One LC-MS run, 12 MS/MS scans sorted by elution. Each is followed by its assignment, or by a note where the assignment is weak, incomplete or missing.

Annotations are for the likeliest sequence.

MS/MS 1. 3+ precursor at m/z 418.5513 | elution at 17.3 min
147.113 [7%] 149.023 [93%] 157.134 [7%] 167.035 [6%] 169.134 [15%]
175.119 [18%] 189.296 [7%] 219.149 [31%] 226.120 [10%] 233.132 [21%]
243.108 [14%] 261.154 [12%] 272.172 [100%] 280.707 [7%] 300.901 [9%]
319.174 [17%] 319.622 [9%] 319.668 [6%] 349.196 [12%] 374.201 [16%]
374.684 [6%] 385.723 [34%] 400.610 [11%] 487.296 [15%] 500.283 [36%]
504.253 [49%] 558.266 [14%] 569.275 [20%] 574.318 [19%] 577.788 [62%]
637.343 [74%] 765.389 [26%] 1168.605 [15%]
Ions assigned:
ion	m/z
y(1) +R	175.119
y(2) +P	272.172
y(4) +VE	500.283
y(5) +H	637.343
y(5)^2	319.174
y(8)^2 +NQQ	504.253
y(9)^2 +F	577.788
y(6)-H2O^2	374.201
y(9)-NH3^2	569.275
a(2)	219.149
internal-NQ	243.108
Peptide matches:
1) VFNQQHVEPR: almost certain

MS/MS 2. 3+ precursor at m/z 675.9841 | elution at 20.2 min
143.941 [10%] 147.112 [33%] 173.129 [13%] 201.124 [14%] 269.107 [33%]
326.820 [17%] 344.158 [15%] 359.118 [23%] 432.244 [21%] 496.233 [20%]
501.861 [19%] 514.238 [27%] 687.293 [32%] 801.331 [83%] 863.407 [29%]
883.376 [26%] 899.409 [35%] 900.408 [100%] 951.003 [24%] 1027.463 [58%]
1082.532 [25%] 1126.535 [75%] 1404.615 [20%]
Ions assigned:
ion	m/z
y(1) +K	147.112
y(4) +GVE	432.244
y(9)	1027.463
y(9)^2	514.238
y(10) +V	1126.535
b(6)	687.293
b(7) +N	801.331
b(8) +V	900.408
b(8)-NH3	883.376
internal-END	359.118
Peptide matches:
1) KAENDENVVEVDHDGVEK: highly likely

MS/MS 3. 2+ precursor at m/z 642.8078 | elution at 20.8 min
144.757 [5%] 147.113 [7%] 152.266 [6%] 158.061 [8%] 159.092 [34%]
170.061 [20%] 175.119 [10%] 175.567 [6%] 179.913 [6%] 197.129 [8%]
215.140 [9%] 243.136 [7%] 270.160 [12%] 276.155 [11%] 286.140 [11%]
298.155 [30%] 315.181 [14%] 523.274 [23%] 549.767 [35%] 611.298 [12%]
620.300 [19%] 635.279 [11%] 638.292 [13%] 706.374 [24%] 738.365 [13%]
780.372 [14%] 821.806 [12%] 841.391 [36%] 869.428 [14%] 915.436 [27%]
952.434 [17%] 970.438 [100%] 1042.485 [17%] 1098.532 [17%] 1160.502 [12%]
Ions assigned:
ion	m/z
y(1) +K	147.113
y(2) +E	276.155
y(5) +TSF	611.298
y(7) +TE	841.391
y(8) +E	970.438
y(9) +K	1098.532
y(9)^2	549.767
b(2) +WK	315.181
y(8)-H2O	952.434
b(2)-NH3	298.155
W immonium	159.092
Peptide matches:
1) WKETETSFEK: almost certain

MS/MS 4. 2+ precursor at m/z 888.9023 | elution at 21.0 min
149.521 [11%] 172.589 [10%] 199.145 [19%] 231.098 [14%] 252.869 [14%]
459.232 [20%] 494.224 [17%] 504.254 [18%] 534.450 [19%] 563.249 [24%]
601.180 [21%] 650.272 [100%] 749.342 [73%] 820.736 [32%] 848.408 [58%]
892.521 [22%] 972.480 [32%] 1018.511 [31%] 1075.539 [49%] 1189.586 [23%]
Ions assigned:
ion	m/z
y(5)	563.249
y(6) +S	650.272
y(7) +V	749.342
y(8) +V	848.408
y(10) +GL	1018.511
y(11) +G	1075.539
y(12) +N	1189.586
a(2)	231.098
internal-VV	199.145
Peptide matches:
1) EESGANNGGLVVSGDESR: highly likely

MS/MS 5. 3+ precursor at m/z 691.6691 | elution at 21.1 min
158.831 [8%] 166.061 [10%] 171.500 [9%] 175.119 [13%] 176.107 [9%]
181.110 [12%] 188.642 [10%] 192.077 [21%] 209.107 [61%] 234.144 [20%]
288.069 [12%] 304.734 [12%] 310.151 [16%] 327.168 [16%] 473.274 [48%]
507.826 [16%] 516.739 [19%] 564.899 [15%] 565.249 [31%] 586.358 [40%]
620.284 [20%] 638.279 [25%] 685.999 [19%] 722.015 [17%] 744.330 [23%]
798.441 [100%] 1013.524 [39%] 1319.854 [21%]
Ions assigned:
ion	m/z
y(2) +SK	234.144
y(5) +PAA	473.274
y(6) +L	586.358
y(8) +PD	798.441
y(10) +SQ	1013.524
b(2) +AH	209.107
b(3) +T	310.151
b(12)^2	638.279
b(14)^2 +PD	744.330
b(11)-H2O^2	565.249
a(2)	181.110
precursor-NH3^3	685.999
internal-PAAS	327.168
Peptide matches:
1) AHTQHSGHGFSQPDLPAASK: highly likely

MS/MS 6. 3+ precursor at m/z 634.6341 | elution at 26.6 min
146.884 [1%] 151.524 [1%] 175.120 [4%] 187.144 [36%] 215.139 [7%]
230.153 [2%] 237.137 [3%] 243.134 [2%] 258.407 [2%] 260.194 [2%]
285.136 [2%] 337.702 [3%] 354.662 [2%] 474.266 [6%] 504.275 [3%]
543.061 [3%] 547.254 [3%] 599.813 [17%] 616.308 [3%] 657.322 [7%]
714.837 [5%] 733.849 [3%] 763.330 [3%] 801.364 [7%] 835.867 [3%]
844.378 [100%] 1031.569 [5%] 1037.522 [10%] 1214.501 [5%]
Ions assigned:
ion	m/z
y(1) +R	175.120
y(4) +IGE	474.266
y(10)^2	599.813
y(11)^2 +D	657.322
y(12)^2 +D	714.837
y(15)^2 +SGD	844.378
b(2) +TI	215.139
y(15)-NH3^2	835.867
a(2)	187.144
Peptide matches:
1) TISGDDDLPQRDDIGER: highly likely

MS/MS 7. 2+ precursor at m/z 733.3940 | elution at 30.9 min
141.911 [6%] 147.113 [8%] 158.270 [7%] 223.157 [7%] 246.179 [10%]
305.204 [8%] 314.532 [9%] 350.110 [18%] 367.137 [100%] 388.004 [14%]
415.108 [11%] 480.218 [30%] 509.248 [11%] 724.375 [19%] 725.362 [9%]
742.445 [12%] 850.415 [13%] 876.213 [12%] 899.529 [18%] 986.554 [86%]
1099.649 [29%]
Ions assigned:
ion	m/z
y(1) +K	147.113
y(2) +V	246.179
y(10)	899.529
y(11) +S	986.554
y(12) +I	1099.649
b(3) +DNH	367.137
b(4) +I	480.218
b(3)-NH3	350.110
precursor-H2O^2	724.375
Peptide matches:
1) DNHISAAGGIVNAVK: highly likely

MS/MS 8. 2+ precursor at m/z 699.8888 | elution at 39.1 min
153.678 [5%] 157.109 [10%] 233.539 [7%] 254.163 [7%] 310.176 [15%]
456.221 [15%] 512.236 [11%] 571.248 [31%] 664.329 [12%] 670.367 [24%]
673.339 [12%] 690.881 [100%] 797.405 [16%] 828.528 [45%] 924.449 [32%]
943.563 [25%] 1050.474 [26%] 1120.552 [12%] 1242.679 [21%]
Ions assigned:
ion	m/z
y(7)	828.528
y(8) +D	943.563
y(11) +PSD	1242.679
b(2) +RP	254.163
b(4) +SD	456.221
b(5) +D	571.248
b(7) +LI	797.405
y(1)-H2O	157.109
precursor-H2O^2	690.881
Peptide matches:
1) RPSDDLISLLNR: highly likely

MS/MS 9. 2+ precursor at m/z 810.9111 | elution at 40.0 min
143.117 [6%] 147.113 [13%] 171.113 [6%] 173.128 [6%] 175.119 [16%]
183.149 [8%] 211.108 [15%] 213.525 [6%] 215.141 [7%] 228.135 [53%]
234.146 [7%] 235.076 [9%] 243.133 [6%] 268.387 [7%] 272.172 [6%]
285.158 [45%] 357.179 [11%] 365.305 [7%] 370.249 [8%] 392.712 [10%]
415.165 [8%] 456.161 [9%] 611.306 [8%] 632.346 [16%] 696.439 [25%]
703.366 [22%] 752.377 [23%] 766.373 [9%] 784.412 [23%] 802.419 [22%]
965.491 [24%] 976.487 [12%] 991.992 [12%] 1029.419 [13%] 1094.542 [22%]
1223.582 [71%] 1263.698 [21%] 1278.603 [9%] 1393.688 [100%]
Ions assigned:
ion	m/z
y(1) +K	147.113
y(6)	703.366
y(7) +V	802.419
y(8) +Y	965.491
y(9) +E	1094.542
y(10) +E	1223.582
y(12) +GI	1393.688
b(2) +VQ	228.135
b(3) +G	285.158
y(7)-H2O	784.412
y(7)-H2O^2	392.712
y(13)-H2O^2	752.377
b(2)-NH3	211.108
internal-GI-CO	143.117
internal-GI	171.113
internal-IE-CO	215.141
internal-IE	243.133
internal-DQL	357.179
Peptide matches:
1) VQGIEEYVADQLEK: almost certain

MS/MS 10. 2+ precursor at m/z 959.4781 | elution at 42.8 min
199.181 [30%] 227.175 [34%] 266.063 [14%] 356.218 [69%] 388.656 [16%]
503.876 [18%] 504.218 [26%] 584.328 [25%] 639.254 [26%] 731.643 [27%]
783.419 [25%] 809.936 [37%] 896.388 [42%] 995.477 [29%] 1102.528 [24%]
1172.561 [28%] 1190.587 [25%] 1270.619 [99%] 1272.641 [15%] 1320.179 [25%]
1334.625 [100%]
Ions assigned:
ion	m/z
y(5)	639.254
y(8) +SAV	896.388
y(9) +V	995.477
y(13)	1334.625
b(2) +LL	227.175
b(3) +E	356.218
b(5) +ID	584.328
y(13)-CH4SO	1270.619
a(2)	199.181
Peptide matches:
1) LLEIDPNGAVSAVADM[Oxidation]MR: about even
2) LLEIDPNGAVSAVADMM[Oxidation]R: about even
The site of the modification is ambiguous.

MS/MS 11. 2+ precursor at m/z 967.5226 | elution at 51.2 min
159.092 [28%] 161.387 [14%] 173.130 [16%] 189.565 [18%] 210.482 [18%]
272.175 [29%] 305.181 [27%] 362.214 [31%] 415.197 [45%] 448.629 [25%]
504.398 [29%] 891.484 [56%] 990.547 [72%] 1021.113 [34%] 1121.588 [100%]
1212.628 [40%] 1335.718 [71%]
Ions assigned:
ion	m/z
y(3) +SAK	305.181
y(9)	891.484
y(10) +V	990.547
y(11) +M	1121.588
y(13) +TL	1335.718
b(3) +WLD	415.197
a(2)	272.175
W immonium	159.092
Peptide matches:
1) WLDLATLMVTSADLVSAK: highly likely

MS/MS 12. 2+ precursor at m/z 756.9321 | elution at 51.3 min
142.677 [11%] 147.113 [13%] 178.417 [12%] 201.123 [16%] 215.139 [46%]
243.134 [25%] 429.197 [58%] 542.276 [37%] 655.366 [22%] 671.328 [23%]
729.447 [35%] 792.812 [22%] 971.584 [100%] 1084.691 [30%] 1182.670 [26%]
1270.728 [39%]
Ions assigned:
ion	m/z
y(1) +K	147.113
y(6)	729.447
y(8) +EI	971.584
y(11) +DAI	1270.728
b(2) +IE	243.134
b(4) +DA	429.197
b(5) +I	542.276
b(6) +E	671.328
a(2)	215.139
Peptide matches:
1) IEDAIEILEQVLK: almost certain

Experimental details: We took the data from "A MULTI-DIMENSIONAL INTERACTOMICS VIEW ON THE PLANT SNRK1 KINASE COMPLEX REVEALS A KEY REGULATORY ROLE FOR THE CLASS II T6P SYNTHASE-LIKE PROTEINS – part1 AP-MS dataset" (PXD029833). The biological source of the sample is Arabidopsis thaliana. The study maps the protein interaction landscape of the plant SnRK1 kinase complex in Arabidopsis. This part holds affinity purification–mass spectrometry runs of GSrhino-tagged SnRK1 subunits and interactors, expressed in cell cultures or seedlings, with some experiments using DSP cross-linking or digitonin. The peptides come from proteins digested with trypsin.